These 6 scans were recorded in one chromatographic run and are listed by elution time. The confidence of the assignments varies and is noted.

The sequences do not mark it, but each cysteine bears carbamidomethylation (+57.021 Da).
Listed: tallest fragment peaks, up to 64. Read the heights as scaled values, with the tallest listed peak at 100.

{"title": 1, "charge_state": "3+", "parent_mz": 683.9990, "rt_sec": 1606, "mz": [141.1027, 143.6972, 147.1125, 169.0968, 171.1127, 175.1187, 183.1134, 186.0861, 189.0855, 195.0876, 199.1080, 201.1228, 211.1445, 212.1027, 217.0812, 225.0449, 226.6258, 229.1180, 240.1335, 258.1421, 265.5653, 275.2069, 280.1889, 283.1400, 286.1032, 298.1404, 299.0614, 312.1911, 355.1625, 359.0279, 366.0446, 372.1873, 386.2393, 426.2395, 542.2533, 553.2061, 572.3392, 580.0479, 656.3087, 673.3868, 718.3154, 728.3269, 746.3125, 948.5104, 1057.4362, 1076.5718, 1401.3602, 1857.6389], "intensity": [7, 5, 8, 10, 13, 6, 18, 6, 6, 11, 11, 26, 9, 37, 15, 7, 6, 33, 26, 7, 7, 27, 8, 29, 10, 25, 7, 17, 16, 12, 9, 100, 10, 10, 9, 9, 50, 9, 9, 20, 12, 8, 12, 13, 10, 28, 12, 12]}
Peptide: IDTSSEFGHGAFQTPAEKK
Confidence: highly likely
Identified fragments: y1 = 147.1125, y2 = 275.2069, y5 = 572.3392, y6 = 673.3868, y8 = 948.5104, y10 = 1076.5718, b2 = 229.1180, y3-H2O = 386.2393, a2 = 201.1228, int PAE = 298.1404

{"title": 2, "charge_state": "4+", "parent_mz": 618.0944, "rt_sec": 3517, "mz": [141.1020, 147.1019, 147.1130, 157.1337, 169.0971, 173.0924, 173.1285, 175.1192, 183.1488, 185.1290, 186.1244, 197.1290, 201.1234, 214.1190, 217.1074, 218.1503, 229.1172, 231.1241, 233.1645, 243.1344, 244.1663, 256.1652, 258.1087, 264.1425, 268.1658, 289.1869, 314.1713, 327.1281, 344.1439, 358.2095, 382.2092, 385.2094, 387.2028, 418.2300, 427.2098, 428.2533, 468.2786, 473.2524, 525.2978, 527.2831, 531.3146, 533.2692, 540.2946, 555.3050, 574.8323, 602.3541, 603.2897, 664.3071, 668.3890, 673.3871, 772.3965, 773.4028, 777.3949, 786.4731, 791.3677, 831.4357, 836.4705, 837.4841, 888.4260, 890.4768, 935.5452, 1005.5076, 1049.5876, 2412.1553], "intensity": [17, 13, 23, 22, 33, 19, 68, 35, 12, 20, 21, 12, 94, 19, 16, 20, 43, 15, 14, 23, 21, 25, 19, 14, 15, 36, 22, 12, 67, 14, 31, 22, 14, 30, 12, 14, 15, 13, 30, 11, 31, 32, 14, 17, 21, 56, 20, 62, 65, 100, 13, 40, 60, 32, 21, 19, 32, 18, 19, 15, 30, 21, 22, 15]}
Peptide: KHAFALPAVNVTSSSTAIAALEAAK as its M+1 isotope
Confidence: almost certain
Identified fragments: y1 = 147.1130, y2 = 218.1503, y3 = 289.1869, y4 = 418.2300, y5 = 531.3146, y6 = 602.3541, y7 = 673.3871, y8 = 786.4731, b5 = 555.3050, b6 = 668.3890, b8 = 836.4705, b9 = 935.5452, b9^2+ = 468.2786, b10 = 1049.5876, b10^2+ = 525.2978, b11^2+ = 574.8323, y2-NH3 = 201.1234, int AIA = 256.1652, int PAV = 268.1658, int ALE = 314.1713, int PAVN = 382.2092, int AALE = 385.2094, int HAFA = 427.2098

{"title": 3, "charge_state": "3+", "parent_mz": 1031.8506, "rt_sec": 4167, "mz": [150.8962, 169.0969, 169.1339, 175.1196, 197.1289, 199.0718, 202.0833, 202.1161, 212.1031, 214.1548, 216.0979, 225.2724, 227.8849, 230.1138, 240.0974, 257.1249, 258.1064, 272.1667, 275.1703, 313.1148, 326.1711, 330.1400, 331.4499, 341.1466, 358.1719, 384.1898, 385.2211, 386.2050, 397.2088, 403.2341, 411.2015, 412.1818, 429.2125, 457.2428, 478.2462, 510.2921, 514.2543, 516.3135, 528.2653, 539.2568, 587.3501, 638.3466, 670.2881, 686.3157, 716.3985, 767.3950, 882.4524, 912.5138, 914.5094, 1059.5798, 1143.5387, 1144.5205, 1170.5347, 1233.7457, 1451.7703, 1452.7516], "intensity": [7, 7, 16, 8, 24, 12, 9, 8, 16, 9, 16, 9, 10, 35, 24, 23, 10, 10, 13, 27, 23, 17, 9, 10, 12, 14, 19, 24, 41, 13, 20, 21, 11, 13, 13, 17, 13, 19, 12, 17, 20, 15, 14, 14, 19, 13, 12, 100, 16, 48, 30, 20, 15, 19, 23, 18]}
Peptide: QSNVQEGEAGGITQQIGATYFPVEAIQQK as its M+2 isotope
Confidence: highly likely
Identified fragments: y2 = 275.1703, y3 = 403.2341, y3^2+ = 202.1161, y4 = 516.3135, y5 = 587.3501, y6 = 716.3985, y8 = 912.5138, y9 = 1059.5798, y13 = 1451.7703, b2 = 216.0979, b3 = 330.1400, b4 = 429.2125, b6 = 686.3157, b12 = 1170.5347, y3-H2O = 385.2211, y3-NH3 = 386.2050, b2-NH3 = 199.0718, b3-NH3 = 313.1148, b4-H2O = 411.2015, b4-NH3 = 412.1818, b5-H2O = 539.2568, int PV-CO = 169.1339, int PV = 197.1289, int SN = 202.0833, int TQ-H2O = 212.1031, int TQ = 230.1138, int QE-H2O = 240.0974, int QQ = 257.1249, int QE = 258.1064, int PVE = 326.1711, int TQQ = 358.1719, int PVEA = 397.2088, int PVEAI = 510.2921, int PVEAIQ = 638.3466

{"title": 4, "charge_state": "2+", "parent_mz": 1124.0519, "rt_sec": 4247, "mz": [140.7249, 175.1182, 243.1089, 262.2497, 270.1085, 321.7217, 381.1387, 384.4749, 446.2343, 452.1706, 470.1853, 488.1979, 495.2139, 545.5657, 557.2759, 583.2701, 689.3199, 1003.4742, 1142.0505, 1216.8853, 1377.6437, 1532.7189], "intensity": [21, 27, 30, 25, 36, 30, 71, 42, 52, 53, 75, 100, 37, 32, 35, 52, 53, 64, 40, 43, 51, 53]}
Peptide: EGETAIIGVMIESNINEGNQK as its M+1 isotope
Confidence: highly likely
Identified fragments: y4 = 446.2343, y6 = 689.3199, y9 = 1003.4742, y14 = 1532.7189, b5 = 488.1979, b5-H2O = 470.1853, b6-H2O = 583.2701, int NQ = 243.1089

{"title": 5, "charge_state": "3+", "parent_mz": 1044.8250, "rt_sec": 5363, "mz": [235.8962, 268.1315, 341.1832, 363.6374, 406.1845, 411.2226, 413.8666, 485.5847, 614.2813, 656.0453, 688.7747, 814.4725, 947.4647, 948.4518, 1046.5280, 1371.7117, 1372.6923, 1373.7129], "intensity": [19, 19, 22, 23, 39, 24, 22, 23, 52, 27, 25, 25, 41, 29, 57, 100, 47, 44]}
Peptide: SADPTAAPVVDCNYLADPLDVEVLAEACR as its M+1 isotope
Confidence: about even
Alternatives: SADPTAAPVVDCN[Deamidated]YLADPLDVEVLAEACR (less likely)
The extra dalton could be deamidation or an isotope peak.
Identified fragments under the best match: y3 = 406.1845, y8 = 947.4647, y9 = 1046.5280, y12 = 1371.7117, b7 = 614.2813, int PTAA = 341.1832, int PVVD = 411.2226

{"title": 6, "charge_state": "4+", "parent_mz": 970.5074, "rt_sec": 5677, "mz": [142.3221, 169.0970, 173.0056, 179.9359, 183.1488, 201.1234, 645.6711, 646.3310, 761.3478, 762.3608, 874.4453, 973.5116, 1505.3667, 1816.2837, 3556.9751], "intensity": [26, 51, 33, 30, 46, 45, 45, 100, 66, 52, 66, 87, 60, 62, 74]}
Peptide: EVPIPTHISILHVEQEITGDDTPALQAVLDADVWR as its M+1 isotope
Confidence: about even
Identified fragments: y5 = 646.3310, y6 = 761.3478, y7 = 874.4453, y8 = 973.5116, a2 = 201.1234, int PA = 169.0970

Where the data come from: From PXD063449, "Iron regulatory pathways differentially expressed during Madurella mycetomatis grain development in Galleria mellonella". In terms of species, the sample is from Madurella mycetomatis. Recorded for this sample: strain: MM55; material: mycelia; treatment: iron limitation; time: 7 days; medium: iron-deplete yeast nitrogen base with glucose and glutamine, pH 6.5; extract: SDS lysate, FASP tryptic digest. Proteolysis: trypsin. Instrument and fragmentation method: Q Exactive, HCD.